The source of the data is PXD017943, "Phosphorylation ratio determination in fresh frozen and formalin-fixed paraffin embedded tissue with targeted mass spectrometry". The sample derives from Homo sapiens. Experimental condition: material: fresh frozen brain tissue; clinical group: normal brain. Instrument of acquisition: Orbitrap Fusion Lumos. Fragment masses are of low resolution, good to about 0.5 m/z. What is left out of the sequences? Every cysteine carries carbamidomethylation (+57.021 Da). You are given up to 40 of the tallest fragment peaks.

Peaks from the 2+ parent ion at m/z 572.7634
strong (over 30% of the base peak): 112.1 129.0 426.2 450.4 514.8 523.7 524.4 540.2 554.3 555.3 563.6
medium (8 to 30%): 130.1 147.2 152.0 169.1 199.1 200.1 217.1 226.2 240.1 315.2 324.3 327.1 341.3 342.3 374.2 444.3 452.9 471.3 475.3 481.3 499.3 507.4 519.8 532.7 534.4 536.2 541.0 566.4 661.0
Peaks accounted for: none made
Proposed peptide: no confident match
Measured neutral mass: 1143.512 Da